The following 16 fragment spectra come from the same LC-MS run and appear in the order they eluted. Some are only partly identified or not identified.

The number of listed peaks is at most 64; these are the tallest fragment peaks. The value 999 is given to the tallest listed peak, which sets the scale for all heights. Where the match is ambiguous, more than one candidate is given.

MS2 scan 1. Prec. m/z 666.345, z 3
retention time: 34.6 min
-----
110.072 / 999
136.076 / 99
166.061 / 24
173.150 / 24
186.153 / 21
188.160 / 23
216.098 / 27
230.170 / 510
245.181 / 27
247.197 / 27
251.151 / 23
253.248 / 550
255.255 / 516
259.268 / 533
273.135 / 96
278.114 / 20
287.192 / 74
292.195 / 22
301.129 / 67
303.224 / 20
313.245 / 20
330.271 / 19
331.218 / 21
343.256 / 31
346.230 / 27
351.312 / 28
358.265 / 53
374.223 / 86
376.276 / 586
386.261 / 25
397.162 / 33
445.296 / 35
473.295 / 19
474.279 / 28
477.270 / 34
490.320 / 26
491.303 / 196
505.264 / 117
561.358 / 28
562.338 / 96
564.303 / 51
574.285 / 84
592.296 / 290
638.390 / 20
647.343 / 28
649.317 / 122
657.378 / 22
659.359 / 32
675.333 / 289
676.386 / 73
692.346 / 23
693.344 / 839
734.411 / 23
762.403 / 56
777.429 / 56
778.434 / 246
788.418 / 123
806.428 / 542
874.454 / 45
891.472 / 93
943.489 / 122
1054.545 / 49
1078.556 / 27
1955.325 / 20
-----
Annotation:
376.276 y1
491.303 y2
562.338 y3
676.386 y4
777.429 y5
891.472 y6
1054.545 y7
287.192 b1
374.223 b2
505.264 b3
592.296 b4
693.344 b5
806.428 b6
943.489 b7
358.265 y1-18
473.295 y2-18
474.279 y2-17
659.359 y4-17
874.454 y6-17
574.285 b4-18
675.333 b5-18
788.418 b6-18
346.230 a2
477.270 a3
564.303 a4
778.434 a6
216.098 internal-NT
251.151 internal-IH
273.135 internal-HY-28
278.114 internal-YN
301.129 internal-HY
110.072 imm. H
136.076 imm. Y
230.170 intact tag
Match: [+229.1629]-GSMSTIHYNTNAN[+0.9840]K[+229.1629], probability 99%
Share of listed intensity explained: 72%
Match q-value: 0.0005
Measured neutral mass: 1996.013 Da

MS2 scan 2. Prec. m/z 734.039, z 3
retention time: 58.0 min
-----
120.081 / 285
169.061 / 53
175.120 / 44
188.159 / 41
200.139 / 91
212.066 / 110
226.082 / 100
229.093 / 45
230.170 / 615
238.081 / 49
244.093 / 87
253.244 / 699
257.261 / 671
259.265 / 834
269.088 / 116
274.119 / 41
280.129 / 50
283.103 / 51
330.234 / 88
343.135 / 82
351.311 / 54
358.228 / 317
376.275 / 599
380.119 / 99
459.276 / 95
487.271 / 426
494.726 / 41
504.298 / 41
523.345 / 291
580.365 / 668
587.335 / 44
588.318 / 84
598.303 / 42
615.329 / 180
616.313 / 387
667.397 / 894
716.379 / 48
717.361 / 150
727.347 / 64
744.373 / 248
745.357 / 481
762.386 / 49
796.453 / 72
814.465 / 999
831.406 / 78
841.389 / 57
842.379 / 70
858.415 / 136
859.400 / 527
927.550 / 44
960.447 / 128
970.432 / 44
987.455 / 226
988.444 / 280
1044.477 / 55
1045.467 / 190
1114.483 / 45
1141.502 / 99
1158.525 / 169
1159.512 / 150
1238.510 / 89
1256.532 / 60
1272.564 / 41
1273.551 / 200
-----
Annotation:
376.275 y1
523.345 y2
580.365 y3
667.397 y4
814.465 y5
927.550 y6
358.228 b1
487.271 b2
615.329 b3
744.373 b4
859.400 b5
988.444 b6
1045.467 b7
1159.512 b8
1273.551 b9
796.453 y5-18
598.303 b3-17
727.347 b4-17
841.389 b5-18
842.379 b5-17
970.432 b6-18
1141.502 b8-18
1256.532 b9-17
330.234 a1
459.276 a2
587.335 a3
716.379 a4
831.406 a5
960.447 a6
229.093 internal-NN
120.081 imm. F
230.170 intact tag
Match: [+229.1629]-QEQEN[+0.9840]EGNNIFSGFK[+229.1629], probability 75%; [+229.1629]-QEQ[+0.9840]ENEGNNIFSGFK[+229.1629], probability 20%
Measured neutral mass: 2199.095 Da

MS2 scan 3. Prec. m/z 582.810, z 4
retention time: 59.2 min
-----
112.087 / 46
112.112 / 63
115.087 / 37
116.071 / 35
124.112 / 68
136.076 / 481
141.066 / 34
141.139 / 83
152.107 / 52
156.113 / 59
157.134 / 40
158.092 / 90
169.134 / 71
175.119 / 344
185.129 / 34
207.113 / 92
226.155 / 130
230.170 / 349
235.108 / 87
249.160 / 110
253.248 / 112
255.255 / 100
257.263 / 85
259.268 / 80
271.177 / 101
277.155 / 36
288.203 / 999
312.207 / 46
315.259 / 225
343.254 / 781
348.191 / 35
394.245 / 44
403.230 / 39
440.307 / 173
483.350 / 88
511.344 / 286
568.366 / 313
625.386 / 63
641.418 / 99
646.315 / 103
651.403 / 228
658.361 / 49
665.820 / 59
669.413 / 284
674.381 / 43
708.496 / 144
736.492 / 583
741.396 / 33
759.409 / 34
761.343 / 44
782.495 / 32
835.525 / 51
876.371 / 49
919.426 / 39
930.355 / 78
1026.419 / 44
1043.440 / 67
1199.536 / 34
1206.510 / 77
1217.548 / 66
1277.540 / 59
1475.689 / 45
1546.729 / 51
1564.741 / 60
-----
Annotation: none
Match: no peptide assigned
Measured neutral mass: 2327.211 Da

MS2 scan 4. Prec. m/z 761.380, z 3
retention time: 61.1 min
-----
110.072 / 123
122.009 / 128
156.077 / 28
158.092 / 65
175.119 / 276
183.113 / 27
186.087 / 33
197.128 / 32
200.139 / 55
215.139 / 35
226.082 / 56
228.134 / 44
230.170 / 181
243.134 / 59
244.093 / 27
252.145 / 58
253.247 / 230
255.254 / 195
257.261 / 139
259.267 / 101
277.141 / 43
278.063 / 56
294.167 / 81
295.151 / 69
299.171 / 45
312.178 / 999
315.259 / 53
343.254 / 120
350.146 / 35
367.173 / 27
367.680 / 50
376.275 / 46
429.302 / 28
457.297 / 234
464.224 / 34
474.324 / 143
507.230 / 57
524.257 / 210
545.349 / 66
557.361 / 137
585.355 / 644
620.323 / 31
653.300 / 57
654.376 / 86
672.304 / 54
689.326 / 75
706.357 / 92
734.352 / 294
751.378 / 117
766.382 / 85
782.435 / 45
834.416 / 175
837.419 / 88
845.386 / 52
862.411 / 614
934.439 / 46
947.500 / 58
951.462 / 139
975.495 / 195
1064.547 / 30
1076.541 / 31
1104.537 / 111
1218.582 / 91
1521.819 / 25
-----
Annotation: none
Match: unidentified
Measured neutral mass: 2281.118 Da

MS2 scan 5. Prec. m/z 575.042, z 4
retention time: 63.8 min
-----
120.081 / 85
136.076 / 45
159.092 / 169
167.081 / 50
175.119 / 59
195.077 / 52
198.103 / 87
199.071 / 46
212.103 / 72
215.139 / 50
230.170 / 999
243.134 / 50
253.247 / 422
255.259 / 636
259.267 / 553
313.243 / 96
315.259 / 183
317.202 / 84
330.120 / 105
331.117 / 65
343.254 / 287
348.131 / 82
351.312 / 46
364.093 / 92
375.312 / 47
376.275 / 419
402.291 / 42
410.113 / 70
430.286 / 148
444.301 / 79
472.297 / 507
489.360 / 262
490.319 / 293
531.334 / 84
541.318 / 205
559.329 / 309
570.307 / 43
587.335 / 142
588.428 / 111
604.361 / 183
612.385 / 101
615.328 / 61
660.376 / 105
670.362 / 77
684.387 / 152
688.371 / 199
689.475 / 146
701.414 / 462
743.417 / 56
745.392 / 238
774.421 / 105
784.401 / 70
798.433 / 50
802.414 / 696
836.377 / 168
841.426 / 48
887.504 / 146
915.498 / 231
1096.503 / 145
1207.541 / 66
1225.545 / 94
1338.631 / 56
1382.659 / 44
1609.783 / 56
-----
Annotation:
376.275 y1
490.319 y2
604.361 y3
701.414 y4
1382.659 y9
1609.783 y12
343.254 b1
472.297 b2
559.329 b3
688.371 b4
745.392 b5
802.414 b6
915.498 b7
587.335 y3-17
684.387 y4-17
798.433 y5-17
541.318 b3-18
670.362 b4-18
784.401 b6-18
315.259 a1
444.301 a2
531.334 a3
660.376 a4
774.421 a6
887.504 a7
212.103 internal-NP
159.092 imm. W
230.170 intact tag
Match: [+229.1629]-IESEGGLIETWNPNNK[+229.1629] + a calcium ion in place of two protons (+37.947 Da) (site open), probability 90%
Measured neutral mass: 2296.139 Da

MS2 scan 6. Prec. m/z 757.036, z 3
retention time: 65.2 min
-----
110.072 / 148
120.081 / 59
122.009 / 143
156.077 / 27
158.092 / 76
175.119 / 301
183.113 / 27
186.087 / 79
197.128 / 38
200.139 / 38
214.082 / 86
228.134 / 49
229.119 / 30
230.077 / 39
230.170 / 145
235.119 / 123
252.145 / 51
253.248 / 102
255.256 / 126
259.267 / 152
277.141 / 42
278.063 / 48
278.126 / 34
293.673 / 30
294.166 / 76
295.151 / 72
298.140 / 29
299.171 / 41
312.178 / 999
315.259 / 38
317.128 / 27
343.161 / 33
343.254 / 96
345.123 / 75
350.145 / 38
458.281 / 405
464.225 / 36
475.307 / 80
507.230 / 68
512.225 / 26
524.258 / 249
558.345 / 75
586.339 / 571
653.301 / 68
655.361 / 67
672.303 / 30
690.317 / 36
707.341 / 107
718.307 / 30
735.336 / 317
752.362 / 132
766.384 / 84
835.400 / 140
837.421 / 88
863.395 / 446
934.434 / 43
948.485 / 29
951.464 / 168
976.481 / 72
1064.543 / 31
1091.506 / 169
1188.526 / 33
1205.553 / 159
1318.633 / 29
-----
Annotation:
175.119 y1
312.178 y2
524.258 y4
653.301 y5
766.384 y6
837.421 y7
951.464 y8
1064.543 y9
343.254 b1
458.281 b2
586.339 b3
735.336 b4
863.395 b5
976.481 b6
1091.506 b7
1205.553 b8
1318.633 b9
158.092 y1-17
294.166 y2-18
295.151 y2-17
507.230 y4-17
934.434 y8-17
718.307 b4-17
1188.526 b8-17
315.259 a1
558.345 a3
707.341 a4
835.400 a5
948.485 a6
186.087 internal-NA
200.139 internal-NI-28
228.134 internal-NI
229.119 internal-LD
230.077 internal-DN
278.063 internal-QC[+45.9877]
299.171 internal-INA
343.161 internal-LDN
350.145 internal-PDH
110.072 imm. H
230.170 intact tag
Match: [+229.1629]-LN[+0.9840]QC[+45.9877]QLDNINALEPDHR, probability 90%
Measured neutral mass: 2268.086 Da

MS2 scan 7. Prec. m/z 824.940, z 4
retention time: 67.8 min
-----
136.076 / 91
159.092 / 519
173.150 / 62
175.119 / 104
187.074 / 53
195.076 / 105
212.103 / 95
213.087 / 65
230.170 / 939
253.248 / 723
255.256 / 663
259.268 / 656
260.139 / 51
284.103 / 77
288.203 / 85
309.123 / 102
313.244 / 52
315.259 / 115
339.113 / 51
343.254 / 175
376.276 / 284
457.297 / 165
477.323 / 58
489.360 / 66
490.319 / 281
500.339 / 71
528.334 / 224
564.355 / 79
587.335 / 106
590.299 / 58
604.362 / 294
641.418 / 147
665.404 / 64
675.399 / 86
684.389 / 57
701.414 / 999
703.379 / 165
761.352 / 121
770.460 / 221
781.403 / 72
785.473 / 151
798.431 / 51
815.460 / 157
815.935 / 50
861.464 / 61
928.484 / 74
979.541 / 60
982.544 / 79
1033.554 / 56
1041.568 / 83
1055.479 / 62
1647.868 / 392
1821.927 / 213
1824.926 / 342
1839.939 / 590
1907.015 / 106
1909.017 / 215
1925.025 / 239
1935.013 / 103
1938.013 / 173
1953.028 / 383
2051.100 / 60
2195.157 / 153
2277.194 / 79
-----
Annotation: none
Match: unidentified
Measured neutral mass: 3295.731 Da

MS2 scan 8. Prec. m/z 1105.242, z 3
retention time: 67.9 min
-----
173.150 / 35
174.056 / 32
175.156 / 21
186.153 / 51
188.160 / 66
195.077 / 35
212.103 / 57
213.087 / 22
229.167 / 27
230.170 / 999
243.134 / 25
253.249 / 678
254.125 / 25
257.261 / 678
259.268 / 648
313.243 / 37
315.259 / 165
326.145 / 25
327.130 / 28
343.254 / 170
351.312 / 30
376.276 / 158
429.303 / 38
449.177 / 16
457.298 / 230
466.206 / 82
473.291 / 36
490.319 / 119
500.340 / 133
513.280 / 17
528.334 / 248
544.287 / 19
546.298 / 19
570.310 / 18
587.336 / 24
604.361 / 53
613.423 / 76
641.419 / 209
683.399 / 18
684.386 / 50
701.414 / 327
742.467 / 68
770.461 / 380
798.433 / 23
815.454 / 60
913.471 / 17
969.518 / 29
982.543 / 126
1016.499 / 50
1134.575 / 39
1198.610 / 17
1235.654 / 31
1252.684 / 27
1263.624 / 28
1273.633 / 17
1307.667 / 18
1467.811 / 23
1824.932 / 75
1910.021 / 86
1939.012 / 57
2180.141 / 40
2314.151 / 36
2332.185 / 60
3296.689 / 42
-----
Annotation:
376.276 y1
490.319 y2
604.361 y3
701.414 y4
815.454 y5
1134.575 y7
1263.624 y8
2332.185 y18
343.254 b1
457.298 b2
528.334 b3
641.419 b4
770.461 b5
982.543 b7
1252.684 b9
1824.932 b15
969.518 b16^2
2180.141 b18
473.291 y2-17
587.336 y3-17
684.386 y4-17
798.433 y5-17
1016.499 y6-17
2314.151 y18-18
1235.654 b9-17
315.259 a1
429.303 a2
500.340 a3
613.423 a4
742.467 a5
212.103 internal-NP
213.087 internal-PD
243.134 internal-LE
326.145 internal-NPN
327.130 internal-PDN
513.280 internal-NRIE
230.170 intact tag
Match: [+229.1629]-LNALEPDNRIESEGGLIETW[+31.9898]NPNNK[+229.1629], probability 90%
Share of listed intensity explained: 60%
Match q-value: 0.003
Measured neutral mass: 3312.704 Da

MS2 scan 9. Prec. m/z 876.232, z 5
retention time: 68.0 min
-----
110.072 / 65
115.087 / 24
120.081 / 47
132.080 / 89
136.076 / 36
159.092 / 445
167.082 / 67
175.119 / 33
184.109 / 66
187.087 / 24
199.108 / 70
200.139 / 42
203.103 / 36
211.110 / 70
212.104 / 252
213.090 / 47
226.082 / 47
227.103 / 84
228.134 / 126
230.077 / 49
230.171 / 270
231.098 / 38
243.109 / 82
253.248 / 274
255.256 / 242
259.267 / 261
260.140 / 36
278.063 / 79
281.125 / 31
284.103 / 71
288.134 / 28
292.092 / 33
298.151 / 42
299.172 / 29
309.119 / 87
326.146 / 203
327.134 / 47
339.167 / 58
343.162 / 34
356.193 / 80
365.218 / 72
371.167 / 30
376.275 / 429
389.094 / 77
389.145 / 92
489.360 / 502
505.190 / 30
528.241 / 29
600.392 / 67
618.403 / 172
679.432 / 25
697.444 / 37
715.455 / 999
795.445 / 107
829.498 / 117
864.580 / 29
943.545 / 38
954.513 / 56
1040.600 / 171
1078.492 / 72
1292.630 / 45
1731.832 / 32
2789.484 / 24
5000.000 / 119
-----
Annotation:
376.275 y1
489.360 y2
618.403 y3
715.455 y4
829.498 y5
943.545 y6
1040.600 y7
228.134 b2
356.193 b3
505.190 b4
600.392 y3-18
697.444 y4-18
211.110 b2-17
339.167 b3-17
200.139 a2
184.109 internal-NP-28
199.108 internal-EP-28
203.103 internal-TE-28
212.104 internal-NP
227.103 internal-EP
230.077 internal-DN
231.098 internal-TE
243.109 internal-NQ
260.140 internal-TW-28
278.063 internal-QC[+45.9877]
288.134 internal-TW
299.172 internal-INA
326.146 internal-NPN
343.162 internal-LDN
110.072 imm. H
159.092 imm. W
230.171 intact tag
Match: LNQC[+45.9877]QLDNINALEPDHRVESEAGLTETWNPNNPELK[+229.1629], probability 90%
Measured neutral mass: 4376.124 Da

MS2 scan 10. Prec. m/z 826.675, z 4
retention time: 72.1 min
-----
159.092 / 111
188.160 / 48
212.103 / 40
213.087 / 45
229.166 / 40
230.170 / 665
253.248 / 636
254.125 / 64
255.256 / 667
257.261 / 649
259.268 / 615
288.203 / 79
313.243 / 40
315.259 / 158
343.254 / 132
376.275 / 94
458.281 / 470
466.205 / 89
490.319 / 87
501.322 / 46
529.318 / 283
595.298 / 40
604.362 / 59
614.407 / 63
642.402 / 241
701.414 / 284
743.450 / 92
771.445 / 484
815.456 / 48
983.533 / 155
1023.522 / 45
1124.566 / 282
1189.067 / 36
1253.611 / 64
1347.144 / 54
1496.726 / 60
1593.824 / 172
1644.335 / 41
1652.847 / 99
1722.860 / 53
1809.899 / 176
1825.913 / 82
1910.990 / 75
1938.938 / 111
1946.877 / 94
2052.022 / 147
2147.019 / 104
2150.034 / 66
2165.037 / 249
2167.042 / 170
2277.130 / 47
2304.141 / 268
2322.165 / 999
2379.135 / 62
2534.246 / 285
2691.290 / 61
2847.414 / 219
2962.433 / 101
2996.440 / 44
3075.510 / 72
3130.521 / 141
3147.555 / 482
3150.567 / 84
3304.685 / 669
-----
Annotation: none
Match: no peptide assigned
Measured neutral mass: 3302.671 Da

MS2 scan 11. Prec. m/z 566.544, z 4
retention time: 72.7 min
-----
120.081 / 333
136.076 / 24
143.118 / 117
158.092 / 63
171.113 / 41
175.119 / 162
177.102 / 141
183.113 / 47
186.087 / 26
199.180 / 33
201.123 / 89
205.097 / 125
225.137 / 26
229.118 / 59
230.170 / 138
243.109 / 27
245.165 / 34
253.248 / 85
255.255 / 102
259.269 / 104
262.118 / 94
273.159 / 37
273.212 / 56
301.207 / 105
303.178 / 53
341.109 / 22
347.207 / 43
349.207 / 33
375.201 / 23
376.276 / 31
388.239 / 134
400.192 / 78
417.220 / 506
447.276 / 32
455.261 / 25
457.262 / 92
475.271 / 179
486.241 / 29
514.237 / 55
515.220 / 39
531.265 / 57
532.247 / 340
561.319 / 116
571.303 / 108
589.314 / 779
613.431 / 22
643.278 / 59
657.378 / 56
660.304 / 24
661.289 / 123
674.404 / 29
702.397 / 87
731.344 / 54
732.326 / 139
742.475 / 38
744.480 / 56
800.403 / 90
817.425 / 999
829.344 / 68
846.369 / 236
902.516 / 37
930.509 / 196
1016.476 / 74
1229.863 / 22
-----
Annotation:
175.119 y1
303.178 y2
417.220 y3
532.247 y4
661.289 y5
732.326 y6
846.369 y7
1016.476 y9
301.207 b1
388.239 b2
475.271 b3
589.314 b4
702.397 b5
817.425 b6
930.509 b7
158.092 y1-17
400.192 y3-17
514.237 y4-18
515.220 y4-17
643.278 y5-18
829.344 y7-17
457.262 b3-18
571.303 b4-18
800.403 b6-17
273.212 a1
447.276 a3
561.319 a4
674.404 a5
902.516 a7
143.118 internal-LG-28
171.113 internal-LG
177.102 internal-GF-28
186.087 internal-NA
201.123 internal-LD-28
205.097 internal-GF
229.118 internal-LD
243.109 internal-NQ
262.118 internal-GFG
375.201 internal-LGFG
120.081 imm. F
230.170 intact tag
Match: [+229.1629]-ASSNLDLLGFGINAEN[+0.9840]NQR, probability 99%
Share of listed intensity explained: 86%
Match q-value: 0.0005
Measured neutral mass: 2262.147 Da

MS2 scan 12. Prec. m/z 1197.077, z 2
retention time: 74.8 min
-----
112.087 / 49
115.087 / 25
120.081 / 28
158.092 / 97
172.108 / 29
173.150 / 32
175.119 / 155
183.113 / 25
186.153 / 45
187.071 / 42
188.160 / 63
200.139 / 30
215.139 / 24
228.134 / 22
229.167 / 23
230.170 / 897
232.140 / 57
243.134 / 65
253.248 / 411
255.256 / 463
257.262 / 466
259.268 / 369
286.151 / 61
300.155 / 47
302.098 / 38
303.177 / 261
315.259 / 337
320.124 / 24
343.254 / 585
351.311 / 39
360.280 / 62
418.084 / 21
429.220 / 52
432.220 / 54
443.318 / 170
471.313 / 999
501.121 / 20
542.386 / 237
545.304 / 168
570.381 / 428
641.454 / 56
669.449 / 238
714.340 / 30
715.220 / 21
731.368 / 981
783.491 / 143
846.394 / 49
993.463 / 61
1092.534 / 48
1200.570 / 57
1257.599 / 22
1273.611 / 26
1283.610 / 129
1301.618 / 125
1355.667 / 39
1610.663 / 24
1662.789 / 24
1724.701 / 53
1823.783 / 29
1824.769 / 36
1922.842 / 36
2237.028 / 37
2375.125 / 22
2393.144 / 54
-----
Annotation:
175.119 y1
232.140 y2
303.177 y3
432.220 y4
545.304 y5
731.368 y7
846.394 y8
993.463 y9
1092.534 y10
1610.663 y15
1724.701 y16
1823.783 y17
1922.842 y18
343.254 b1
471.313 b2
570.381 b3
669.449 b4
783.491 b5
1200.570 b9
1301.618 b10
1662.789 b13
158.092 y1-17
286.151 y3-17
714.340 y7-17
1283.610 b10-18
315.259 a1
443.318 a2
542.386 a3
641.454 a4
2393.144 precursor
187.071 internal-GE
200.139 internal-QV-28
215.139 internal-EL-28
228.134 internal-QV
243.134 internal-EL
300.155 internal-GEL
302.098 internal-DGE
320.124 internal-FDG
418.084 internal-NC[+45.9877]N[-17.0265]G
112.087 imm. R-17
120.081 imm. F
230.170 intact tag
Match: [+229.1629]-LQVVNC[+45.9877]N[-17.0265]GNTVFDGELEAGR, probability 20%; [+229.1629]-LQVVNC[+45.9877]NGN[-17.0265]TVFDGELEAGR, probability 20%
Measured neutral mass: 2392.139 Da

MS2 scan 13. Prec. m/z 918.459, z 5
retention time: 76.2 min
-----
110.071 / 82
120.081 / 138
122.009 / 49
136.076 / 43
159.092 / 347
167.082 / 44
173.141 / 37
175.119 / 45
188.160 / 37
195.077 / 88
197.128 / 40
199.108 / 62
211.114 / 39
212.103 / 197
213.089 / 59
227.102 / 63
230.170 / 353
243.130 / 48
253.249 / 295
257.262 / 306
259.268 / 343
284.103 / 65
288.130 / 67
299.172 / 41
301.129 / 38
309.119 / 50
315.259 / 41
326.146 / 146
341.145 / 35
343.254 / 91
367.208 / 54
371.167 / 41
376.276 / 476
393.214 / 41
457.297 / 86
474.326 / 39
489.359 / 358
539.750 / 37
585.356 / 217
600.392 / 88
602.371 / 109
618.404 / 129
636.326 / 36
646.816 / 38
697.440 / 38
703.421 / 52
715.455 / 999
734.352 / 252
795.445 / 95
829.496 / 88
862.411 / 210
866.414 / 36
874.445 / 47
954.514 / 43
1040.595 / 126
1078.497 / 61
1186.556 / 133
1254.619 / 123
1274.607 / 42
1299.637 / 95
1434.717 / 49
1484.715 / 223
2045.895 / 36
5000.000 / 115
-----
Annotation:
376.276 y1
489.359 y2
618.404 y3
715.455 y4
829.496 y5
1040.595 y7
343.254 b1
457.297 b2
585.356 b3
734.352 b4
862.411 b5
1186.556 b8
1299.637 b9
1484.715 b11
600.392 y3-18
697.440 y4-18
315.259 a1
199.108 internal-EP-28
212.103 internal-NP
213.089 internal-PD
227.102 internal-EP
299.172 internal-INA
301.129 internal-WN
326.146 internal-NPN
341.145 internal-NPE
110.071 imm. H
159.092 imm. W
230.170 intact tag
Match: [+229.1629]-LNQC[+45.9877]QLD[-18.0106]NINALEPDHRVESEAGLTETWNPNNPELK[+229.1629], probability 40%
Measured neutral mass: 4587.259 Da

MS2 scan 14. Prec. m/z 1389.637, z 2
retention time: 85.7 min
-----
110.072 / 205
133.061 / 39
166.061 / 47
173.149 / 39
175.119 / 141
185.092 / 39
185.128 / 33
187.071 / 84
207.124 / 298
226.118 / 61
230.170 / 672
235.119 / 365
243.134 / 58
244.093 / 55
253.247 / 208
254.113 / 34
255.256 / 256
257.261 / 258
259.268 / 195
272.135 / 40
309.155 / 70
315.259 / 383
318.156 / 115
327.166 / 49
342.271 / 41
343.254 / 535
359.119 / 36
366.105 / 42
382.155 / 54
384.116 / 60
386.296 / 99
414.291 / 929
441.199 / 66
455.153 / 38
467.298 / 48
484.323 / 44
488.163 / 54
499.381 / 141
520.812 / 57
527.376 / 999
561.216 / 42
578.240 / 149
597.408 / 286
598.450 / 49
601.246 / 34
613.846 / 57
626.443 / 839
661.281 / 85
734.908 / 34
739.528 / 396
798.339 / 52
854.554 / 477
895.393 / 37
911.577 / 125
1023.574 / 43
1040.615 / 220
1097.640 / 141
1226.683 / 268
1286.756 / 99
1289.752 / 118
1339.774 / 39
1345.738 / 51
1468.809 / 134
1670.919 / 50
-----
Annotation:
133.061 y1
578.240 y6
343.254 b1
414.291 b2
527.376 b3
626.443 b4
739.528 b5
854.554 b6
911.577 b7
1040.615 b8
1097.640 b9
1226.683 b10
1339.774 b11
1468.809 b12
561.216 y6-17
315.259 a1
386.296 a2
499.381 a3
598.450 a4
185.092 internal-PS
185.128 internal-AL
187.071 internal-GE
207.124 internal-PH-28
235.119 internal-PH
243.134 internal-EL
244.093 internal-GEG
359.119 internal-DGEG
384.116 internal-C[+45.9877]PH
455.153 internal-AC[+45.9877]PH
110.072 imm. H
230.170 intact tag
Match: [+229.1629]-IALVIDGEGELEM[+15.9949]AC[+45.9877]PHMPSSSSN, probability 75%; [+229.1629]-IALVIDGEGELEMAC[+45.9877]PHM[+15.9949]PSSSSN, probability 5%
Measured neutral mass: 2777.259 Da

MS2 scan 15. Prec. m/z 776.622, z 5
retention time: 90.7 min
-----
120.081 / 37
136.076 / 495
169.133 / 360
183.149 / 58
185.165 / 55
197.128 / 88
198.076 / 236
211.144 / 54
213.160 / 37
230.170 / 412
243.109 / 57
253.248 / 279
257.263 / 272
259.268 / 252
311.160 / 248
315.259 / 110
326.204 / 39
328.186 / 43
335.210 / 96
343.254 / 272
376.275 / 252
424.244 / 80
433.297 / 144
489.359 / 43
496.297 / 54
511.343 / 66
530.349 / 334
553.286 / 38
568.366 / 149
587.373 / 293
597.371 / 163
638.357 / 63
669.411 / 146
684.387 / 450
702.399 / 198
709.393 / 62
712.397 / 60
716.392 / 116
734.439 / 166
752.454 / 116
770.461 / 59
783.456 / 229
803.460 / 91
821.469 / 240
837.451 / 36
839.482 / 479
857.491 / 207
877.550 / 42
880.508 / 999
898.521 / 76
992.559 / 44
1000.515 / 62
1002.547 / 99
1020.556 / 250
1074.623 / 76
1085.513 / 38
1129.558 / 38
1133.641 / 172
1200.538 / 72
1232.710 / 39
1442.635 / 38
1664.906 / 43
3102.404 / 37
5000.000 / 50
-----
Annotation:
376.275 y1
433.297 y2
530.349 y3
587.373 y4
684.387 y5
783.456 y6
880.508 y7
343.254 b1
511.343 b3
568.366 b4
669.411 b5
770.461 b6
857.491 b7
1020.556 b8
1133.641 b9
1232.710 b10
752.454 b6-18
839.482 b7-18
1002.547 b8-18
315.259 a1
992.559 a8
169.133 internal-PV-28
183.149 internal-IP-28
185.165 internal-LV-28
197.128 internal-PV
211.144 internal-IP
213.160 internal-LV
243.109 internal-NQ
328.186 internal-LVD
136.076 imm. Y
230.170 intact tag
Match: [+229.1629]-LPAGTTSYLVNQDDEEDLRLVDLVIPVN[-17.0265]GPGK[+229.1629], probability 75%
Measured neutral mass: 3878.074 Da

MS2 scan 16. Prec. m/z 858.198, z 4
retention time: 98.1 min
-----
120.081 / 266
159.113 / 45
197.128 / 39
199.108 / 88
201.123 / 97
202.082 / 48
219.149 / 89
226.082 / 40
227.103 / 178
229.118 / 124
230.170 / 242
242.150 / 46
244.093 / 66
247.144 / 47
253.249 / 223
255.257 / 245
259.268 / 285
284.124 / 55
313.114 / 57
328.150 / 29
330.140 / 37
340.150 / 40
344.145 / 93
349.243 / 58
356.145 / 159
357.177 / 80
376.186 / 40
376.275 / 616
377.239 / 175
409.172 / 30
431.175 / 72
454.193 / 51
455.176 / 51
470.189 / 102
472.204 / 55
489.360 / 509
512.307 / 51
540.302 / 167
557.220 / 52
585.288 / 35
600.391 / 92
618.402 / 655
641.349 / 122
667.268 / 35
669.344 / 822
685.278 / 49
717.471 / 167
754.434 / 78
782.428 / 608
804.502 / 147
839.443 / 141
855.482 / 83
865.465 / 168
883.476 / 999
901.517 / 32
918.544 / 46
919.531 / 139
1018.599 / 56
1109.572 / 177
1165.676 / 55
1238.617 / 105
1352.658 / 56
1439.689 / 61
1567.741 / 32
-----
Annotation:
376.275 y1
489.360 y2
618.402 y3
717.471 y4
804.502 y5
919.531 y6
1018.599 y7
1165.676 y8
377.239 b1
540.302 b2
669.344 b3
782.428 b4
883.476 b5
1109.572 b7
1238.617 b8
1352.658 b9
1439.689 b10
1567.741 b11
600.391 y3-18
901.517 y6-18
865.465 b5-18
349.243 a1
512.307 a2
641.349 a3
754.434 a4
855.482 a5
199.108 internal-TP
201.123 internal-DL-28
202.082 internal-NS
219.149 internal-FV-28
226.082 internal-EN-18
227.103 internal-PE
229.118 internal-DL
242.150 internal-QL
244.093 internal-EN
247.144 internal-FV
328.150 internal-TPE
330.140 internal-NSQ
344.145 internal-DLD
356.145 internal-PEE
357.177 internal-LQD
376.186 internal-DIF
431.175 internal-N[+0.9840]SVE
470.189 internal-PEEN
472.204 internal-QDLD
557.220 internal-PEENS
685.278 internal-PEENSQ
120.081 imm. F
230.170 intact tag
Match: [+229.1629]-FYEITPEENSQLQDLDIFVN[+0.9840]SVEIK[+229.1629], probability 98%
Share of listed intensity explained: 86%
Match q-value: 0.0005
Measured neutral mass: 3428.763 Da

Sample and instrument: In terms of species, the sample is from Lathyrus oleraceus subsp. oleraceus. Conditions of this sample: material: seed protein isolate. Digestion protease: trypsin. Instrument | Q Exactive.